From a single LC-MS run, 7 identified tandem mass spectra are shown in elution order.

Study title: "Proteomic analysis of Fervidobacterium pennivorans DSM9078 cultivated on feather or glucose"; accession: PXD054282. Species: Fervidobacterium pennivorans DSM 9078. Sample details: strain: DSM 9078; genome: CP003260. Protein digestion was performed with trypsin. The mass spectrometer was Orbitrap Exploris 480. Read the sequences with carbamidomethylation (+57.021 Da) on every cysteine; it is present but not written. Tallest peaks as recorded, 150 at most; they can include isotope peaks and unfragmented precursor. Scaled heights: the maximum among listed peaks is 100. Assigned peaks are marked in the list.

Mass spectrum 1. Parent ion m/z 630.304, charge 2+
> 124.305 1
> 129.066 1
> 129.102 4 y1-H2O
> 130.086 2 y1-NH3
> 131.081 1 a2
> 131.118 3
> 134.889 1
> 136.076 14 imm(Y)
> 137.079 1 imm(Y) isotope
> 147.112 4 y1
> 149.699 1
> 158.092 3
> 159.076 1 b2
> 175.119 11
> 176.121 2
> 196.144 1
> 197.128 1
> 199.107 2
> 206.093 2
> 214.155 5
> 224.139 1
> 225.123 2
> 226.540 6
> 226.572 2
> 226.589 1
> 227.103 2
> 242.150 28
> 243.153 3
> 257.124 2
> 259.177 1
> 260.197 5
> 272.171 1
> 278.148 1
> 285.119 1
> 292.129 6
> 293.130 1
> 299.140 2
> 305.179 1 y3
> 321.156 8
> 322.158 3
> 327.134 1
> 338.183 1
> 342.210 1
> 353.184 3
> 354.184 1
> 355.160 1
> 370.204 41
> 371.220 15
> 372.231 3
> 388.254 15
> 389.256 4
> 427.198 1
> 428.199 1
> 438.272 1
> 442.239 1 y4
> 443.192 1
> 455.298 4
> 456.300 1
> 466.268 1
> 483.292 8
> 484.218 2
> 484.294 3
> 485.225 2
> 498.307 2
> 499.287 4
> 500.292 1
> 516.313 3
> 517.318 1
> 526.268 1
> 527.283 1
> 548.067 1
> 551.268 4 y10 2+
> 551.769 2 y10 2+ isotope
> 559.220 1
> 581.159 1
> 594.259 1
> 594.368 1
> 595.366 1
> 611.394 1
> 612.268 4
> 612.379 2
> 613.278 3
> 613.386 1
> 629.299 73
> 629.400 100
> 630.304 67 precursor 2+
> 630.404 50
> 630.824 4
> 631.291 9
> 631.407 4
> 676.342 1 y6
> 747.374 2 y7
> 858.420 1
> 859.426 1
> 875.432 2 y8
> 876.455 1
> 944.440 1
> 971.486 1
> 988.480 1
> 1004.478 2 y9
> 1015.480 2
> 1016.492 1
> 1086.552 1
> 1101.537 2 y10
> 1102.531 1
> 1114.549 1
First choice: GTPEQAYAHASK
Match probability: 90%
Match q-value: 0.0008 | Order not shown by the fragments: G1-T2, Y7-A8, A10-S11

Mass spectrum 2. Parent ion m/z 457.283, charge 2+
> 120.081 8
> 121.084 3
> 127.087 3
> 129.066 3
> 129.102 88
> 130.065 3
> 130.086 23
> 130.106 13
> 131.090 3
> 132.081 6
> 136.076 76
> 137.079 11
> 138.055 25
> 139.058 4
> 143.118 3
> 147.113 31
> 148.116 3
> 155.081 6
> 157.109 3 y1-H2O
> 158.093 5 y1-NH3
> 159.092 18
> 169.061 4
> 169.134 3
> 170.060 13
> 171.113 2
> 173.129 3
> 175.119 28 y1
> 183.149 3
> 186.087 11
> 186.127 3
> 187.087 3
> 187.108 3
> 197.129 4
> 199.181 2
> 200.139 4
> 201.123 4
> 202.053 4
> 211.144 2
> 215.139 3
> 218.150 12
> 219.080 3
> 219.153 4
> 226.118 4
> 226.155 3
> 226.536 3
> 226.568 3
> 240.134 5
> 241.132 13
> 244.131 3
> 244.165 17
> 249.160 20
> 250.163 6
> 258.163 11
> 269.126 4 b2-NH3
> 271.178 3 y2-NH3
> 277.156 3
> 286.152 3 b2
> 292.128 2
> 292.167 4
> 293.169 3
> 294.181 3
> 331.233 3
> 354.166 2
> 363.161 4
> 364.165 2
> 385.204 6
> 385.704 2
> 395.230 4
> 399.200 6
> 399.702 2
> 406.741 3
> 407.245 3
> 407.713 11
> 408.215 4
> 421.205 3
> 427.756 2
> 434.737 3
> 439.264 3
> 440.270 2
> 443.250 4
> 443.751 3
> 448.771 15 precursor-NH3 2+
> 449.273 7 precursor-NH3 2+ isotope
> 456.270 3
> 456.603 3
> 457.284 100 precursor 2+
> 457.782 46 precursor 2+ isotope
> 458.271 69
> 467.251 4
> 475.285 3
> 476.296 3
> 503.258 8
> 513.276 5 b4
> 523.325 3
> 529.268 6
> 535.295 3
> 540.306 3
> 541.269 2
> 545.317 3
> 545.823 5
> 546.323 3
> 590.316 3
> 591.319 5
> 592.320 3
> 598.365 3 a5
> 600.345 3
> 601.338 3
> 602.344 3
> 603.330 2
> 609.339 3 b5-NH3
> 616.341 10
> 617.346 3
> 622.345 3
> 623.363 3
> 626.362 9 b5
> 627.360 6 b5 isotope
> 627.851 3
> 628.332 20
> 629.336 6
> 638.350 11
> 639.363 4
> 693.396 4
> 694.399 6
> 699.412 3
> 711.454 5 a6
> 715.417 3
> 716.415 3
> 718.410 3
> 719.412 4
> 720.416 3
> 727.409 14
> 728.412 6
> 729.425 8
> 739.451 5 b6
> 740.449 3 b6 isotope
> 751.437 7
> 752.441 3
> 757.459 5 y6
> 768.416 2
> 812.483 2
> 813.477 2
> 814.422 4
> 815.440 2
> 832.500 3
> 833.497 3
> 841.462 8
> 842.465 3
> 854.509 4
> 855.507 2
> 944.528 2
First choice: REVQLIR
Match probability: 90%
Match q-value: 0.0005 | Order not shown by the fragments: V3-Q4
Probably co-isolated: YLDKTFK (2+), giving 147.113 y1; 277.156 b2; 294.181 y2; 395.230 y3; 523.325 y4; 638.350 y5; 751.437 y6

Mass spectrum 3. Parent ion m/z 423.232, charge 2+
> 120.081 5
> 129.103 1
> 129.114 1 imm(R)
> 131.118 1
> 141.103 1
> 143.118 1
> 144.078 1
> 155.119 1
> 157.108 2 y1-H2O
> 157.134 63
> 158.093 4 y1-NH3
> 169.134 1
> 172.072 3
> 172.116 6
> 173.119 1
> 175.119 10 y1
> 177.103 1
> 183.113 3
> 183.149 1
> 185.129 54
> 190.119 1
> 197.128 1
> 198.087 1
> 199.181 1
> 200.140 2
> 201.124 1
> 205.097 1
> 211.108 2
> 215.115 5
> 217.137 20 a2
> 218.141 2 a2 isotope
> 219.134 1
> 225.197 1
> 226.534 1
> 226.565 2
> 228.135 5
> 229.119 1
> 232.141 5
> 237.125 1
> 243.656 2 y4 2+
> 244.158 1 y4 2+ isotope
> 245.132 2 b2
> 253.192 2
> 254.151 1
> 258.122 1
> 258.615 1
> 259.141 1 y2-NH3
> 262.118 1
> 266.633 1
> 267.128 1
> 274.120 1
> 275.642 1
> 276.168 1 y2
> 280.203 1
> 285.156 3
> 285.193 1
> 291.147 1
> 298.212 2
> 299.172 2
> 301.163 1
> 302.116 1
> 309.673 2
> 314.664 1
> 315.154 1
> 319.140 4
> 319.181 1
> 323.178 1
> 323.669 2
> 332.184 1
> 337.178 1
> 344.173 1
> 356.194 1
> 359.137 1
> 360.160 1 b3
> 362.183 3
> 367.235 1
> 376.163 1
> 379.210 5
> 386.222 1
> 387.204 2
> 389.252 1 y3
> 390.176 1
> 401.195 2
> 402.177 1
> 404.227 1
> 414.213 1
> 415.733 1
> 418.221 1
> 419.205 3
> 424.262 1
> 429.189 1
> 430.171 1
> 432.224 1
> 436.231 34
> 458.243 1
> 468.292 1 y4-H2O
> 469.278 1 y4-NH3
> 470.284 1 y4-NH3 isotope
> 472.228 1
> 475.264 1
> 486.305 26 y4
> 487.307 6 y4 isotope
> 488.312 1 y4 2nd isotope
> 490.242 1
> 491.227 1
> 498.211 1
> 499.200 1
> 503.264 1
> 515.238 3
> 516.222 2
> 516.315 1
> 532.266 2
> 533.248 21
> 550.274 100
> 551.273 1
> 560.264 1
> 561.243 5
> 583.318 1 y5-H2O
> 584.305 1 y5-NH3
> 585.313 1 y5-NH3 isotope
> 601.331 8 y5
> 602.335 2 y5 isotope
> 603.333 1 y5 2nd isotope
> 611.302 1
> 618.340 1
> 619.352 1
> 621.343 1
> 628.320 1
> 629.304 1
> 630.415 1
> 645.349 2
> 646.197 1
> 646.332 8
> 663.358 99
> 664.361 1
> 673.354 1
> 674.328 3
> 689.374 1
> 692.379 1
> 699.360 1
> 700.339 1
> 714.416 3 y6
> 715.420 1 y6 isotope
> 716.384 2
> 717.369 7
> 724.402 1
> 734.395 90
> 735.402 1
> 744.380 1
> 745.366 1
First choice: MIDPLTR
Match probability: 90%
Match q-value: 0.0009 | Order not shown by the fragments: none

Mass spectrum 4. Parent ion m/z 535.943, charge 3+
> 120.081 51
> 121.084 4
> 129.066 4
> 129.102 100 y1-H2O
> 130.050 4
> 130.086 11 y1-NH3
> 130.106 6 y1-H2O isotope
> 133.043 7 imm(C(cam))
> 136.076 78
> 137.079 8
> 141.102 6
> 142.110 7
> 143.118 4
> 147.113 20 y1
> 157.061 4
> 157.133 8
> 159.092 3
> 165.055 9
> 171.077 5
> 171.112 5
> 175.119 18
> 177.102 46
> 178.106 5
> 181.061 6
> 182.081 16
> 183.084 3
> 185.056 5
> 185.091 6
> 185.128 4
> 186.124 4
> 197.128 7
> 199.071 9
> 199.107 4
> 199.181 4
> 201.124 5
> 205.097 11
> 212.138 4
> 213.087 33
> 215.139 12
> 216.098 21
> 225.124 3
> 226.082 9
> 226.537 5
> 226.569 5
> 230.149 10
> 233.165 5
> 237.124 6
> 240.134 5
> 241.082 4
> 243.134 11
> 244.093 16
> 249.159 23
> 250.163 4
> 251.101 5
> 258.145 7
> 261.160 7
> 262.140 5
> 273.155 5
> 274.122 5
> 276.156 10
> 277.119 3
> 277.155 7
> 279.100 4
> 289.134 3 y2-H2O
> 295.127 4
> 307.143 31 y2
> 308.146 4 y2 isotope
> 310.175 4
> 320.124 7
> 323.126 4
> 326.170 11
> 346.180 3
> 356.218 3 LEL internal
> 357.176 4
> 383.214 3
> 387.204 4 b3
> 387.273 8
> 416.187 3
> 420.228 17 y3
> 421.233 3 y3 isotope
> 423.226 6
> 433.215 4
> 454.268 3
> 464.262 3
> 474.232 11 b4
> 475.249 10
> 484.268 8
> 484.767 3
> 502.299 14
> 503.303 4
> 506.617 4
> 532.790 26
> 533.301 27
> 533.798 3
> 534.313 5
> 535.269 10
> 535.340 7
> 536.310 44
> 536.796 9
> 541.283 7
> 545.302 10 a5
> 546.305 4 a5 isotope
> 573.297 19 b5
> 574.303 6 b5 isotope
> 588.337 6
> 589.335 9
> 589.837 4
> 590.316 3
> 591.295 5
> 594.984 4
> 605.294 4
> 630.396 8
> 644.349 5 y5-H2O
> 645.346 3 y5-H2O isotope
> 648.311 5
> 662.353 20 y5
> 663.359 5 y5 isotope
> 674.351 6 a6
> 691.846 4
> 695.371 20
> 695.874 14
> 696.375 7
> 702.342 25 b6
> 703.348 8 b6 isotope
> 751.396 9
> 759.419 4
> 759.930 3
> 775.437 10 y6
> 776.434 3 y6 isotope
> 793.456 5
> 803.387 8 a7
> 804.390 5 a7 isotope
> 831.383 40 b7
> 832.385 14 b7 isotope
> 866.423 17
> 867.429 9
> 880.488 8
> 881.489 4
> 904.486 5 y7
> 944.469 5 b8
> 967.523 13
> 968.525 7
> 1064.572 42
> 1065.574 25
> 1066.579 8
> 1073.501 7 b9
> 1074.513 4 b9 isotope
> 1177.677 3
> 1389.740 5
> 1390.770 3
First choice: TRESVEELELLCK
Match probability: 99%
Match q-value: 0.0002 | Order not shown by the fragments: T1-E3

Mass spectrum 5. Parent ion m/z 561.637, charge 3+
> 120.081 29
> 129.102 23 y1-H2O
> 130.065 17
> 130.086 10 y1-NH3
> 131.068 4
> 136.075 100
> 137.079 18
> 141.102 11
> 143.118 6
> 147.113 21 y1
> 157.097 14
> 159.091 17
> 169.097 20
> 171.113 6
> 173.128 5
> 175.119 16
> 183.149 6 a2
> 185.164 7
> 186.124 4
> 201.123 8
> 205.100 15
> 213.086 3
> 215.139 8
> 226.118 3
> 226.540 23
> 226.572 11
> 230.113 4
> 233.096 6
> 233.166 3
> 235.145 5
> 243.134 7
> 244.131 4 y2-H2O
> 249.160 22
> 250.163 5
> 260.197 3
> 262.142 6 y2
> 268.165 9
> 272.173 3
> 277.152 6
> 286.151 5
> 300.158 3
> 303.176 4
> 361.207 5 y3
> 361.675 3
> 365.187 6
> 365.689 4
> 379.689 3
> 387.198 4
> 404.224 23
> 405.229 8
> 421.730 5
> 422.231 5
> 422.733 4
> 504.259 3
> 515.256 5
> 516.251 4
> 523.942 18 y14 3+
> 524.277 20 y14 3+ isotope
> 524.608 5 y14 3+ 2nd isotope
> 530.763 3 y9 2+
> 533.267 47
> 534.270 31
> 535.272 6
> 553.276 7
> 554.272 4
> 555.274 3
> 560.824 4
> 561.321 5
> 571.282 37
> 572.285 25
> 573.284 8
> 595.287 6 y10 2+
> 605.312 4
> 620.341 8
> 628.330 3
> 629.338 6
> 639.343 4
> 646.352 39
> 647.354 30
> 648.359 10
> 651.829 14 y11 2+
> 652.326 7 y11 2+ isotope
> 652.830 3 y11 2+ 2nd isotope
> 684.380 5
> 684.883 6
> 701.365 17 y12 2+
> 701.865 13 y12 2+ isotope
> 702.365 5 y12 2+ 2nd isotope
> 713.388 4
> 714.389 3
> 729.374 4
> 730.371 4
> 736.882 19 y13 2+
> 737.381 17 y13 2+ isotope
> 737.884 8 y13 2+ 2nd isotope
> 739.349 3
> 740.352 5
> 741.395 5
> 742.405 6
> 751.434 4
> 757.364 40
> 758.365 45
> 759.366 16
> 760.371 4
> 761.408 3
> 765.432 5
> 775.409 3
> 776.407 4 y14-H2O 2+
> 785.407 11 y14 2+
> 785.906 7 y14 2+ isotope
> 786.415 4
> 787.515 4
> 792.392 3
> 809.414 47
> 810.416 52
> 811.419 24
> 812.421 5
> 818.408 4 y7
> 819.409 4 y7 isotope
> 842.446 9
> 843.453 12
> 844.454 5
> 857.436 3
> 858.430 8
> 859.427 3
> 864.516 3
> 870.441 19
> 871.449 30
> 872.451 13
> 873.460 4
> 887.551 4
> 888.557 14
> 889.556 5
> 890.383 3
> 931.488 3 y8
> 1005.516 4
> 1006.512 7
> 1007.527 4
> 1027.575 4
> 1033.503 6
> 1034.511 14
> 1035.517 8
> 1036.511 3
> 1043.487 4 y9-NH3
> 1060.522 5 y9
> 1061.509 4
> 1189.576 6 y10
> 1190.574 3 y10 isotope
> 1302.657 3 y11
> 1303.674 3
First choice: IPAVLEELGREDVDK
Match probability: 90%
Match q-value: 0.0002 | Order not shown by the fragments: G9-D12
Probably co-isolated: EGRLDWIYIETQR (3+), giving 175.119 y1; 303.176 y2; 404.224 y3; 533.267 y4; 571.282 b5; 646.352 y5; 757.364 b6; 809.414 y6; 870.441 b7; 1033.503 b8

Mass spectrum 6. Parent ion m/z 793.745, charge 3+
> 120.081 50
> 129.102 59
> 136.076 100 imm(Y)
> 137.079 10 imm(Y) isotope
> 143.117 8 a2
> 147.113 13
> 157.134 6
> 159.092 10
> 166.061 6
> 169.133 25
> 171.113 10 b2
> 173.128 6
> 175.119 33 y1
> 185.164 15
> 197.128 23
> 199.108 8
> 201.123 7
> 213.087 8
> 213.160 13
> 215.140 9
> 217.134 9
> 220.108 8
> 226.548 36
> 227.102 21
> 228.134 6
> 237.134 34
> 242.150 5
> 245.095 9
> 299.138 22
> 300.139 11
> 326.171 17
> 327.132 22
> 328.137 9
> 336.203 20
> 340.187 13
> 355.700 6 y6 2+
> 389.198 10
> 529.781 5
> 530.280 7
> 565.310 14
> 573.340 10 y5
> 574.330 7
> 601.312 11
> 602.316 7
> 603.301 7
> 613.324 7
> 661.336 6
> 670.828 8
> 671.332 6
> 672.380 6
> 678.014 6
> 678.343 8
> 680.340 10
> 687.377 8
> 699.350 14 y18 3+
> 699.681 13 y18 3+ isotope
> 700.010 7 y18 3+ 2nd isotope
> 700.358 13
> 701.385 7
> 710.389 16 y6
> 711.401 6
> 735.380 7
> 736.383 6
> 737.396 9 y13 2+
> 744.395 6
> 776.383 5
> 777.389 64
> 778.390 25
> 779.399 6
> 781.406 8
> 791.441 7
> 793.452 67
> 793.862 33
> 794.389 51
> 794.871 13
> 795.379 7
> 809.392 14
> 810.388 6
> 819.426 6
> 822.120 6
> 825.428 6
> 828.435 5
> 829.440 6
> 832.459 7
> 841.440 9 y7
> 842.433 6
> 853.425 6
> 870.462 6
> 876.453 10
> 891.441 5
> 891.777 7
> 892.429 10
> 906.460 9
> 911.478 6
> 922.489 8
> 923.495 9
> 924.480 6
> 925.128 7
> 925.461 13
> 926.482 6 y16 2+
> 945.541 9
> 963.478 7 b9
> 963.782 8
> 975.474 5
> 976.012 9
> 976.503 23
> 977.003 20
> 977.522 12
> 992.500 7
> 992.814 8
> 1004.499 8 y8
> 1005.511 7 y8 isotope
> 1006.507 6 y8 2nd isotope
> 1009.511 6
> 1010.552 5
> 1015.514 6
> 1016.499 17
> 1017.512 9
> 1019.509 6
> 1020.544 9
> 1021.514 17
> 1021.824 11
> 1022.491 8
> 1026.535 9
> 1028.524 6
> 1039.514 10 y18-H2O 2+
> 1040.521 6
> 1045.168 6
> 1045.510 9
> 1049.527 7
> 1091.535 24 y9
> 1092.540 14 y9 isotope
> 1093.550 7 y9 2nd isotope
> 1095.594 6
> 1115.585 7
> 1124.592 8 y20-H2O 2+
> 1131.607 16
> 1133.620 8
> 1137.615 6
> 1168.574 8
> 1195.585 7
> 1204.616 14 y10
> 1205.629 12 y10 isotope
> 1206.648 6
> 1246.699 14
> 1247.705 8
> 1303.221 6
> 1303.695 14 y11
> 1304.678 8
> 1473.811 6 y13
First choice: LGIPM[Oxidation]TNYGIVISYMHGVLER
Match probability: 99%
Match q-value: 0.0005 | Order not shown by the fragments: L1-G2, P4-M5, T6-Y8, G17-E20

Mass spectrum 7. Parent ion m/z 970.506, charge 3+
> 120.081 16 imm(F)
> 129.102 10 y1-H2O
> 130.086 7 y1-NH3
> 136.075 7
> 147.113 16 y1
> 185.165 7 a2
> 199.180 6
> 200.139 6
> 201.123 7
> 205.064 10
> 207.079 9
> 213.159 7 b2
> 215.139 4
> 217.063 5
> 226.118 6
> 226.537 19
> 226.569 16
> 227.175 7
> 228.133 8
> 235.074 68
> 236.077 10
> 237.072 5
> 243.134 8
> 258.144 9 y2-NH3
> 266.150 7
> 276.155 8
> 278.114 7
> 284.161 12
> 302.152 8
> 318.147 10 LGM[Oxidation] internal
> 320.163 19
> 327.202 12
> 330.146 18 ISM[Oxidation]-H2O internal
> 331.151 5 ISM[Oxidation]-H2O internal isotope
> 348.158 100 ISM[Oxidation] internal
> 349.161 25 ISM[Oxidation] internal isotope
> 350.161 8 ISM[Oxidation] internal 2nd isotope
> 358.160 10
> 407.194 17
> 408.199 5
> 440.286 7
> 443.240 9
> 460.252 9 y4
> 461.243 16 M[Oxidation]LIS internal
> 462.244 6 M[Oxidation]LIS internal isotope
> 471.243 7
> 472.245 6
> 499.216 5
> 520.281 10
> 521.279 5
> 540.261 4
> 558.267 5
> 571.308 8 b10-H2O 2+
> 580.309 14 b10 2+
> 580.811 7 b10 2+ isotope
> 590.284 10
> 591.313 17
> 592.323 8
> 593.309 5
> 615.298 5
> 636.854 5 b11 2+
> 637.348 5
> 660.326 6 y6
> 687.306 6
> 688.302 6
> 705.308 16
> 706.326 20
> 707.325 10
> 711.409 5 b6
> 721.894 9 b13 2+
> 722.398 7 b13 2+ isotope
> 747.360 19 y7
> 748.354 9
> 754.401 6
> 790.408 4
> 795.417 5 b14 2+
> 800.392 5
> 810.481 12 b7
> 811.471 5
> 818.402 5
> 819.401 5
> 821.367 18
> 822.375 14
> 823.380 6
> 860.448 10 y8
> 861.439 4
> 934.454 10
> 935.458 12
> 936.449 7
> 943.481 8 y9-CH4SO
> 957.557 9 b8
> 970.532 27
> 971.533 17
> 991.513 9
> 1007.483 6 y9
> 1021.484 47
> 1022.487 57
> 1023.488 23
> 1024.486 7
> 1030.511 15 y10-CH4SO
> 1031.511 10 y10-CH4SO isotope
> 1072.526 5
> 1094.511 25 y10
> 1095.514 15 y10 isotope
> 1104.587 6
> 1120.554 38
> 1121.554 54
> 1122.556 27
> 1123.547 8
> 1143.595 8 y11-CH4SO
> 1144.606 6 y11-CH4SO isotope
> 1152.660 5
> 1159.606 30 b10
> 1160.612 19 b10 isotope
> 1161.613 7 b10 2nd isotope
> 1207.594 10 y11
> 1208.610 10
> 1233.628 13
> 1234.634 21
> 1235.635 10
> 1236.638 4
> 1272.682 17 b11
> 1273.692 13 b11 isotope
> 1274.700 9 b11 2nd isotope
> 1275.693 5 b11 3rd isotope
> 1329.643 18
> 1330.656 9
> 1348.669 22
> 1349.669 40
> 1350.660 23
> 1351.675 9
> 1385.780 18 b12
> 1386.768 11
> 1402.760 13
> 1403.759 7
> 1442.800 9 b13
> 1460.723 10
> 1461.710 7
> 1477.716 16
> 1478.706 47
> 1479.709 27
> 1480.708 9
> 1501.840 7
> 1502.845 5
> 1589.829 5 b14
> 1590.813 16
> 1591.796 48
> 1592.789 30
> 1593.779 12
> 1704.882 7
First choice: VILRNDVFSDILGM[Oxidation]LISM[Oxidation]ISAENAQK
Match probability: 99%
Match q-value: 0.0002 | Order not shown by the fragments: V1-I2, L3-D6, S9-D10, A21-E22, N23-Q25